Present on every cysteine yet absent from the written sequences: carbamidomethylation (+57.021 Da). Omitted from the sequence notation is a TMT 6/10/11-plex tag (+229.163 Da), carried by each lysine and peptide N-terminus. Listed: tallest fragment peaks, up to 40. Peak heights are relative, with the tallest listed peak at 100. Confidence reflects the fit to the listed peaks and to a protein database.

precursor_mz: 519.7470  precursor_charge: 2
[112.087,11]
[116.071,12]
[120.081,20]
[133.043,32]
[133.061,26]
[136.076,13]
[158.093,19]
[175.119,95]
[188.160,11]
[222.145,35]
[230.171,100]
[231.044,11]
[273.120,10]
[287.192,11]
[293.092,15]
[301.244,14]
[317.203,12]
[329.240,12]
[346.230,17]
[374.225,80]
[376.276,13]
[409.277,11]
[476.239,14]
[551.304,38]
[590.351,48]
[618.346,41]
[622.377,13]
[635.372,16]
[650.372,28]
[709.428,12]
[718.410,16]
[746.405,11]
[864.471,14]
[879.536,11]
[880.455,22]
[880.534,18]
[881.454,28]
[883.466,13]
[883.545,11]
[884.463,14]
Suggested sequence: GSPFQCN (95%)
Modifications: only the fixed ones | Chemical formula: C41[13C]4H68N11[15N]O14S | Theoretical neutral mass: 1037.4803 Da | Mass error: -0.8 ppm | Explained intensity: 44% | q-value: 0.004 | Precursor neutral mass: 1037.479 Da | Termini: one end was not made by the enzyme
Interpreted peaks:
133.061: y1
293.092: y2
287.192: b1
374.225: b2
618.346: b4
746.405: b5
346.230: a2
590.351: a4
718.410: a5
120.081: immonium F
133.043: immonium C(cam)
230.171: tag ion

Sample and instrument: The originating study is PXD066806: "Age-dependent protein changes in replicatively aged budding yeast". Organism(s): Saccharomyces cerevisiae. The sample: strain: BY4743 (diploid); material: isolated nuclei. Proteolysis: trypsin. The measurements were made on Q Exactive.